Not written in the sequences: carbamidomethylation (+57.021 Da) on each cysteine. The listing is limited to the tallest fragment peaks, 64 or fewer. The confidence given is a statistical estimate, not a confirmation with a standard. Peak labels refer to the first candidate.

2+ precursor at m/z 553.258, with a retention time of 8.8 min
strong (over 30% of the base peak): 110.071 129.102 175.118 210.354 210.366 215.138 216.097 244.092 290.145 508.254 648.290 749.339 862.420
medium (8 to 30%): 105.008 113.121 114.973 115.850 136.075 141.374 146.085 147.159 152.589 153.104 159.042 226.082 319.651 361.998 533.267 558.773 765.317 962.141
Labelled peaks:
m/z 175.12: y1
m/z 290.15: y2
m/z 533.27: y4
m/z 648.29: y5
m/z 749.34: y6
m/z 862.42: y7
m/z 244.09: b2
m/z 226.08: b2-H2O
m/z 216.10: a2
m/z 215.14: internal-IT
Proposed peptides: {"NEITDKDDR": "99%"}
Monoisotopic mass: 1104.5047 Da
Matched intensity: 44%
Bonds covered: 6 of 8

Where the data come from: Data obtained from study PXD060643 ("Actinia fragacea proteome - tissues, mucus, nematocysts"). In terms of species, the sample is from Actinia fragacea. Conditions of this sample: material: nematocysts; extract: SDT buffer protein extract, trypsin digest. For digestion, trypsin was used. Data were collected on Q Exactive HF.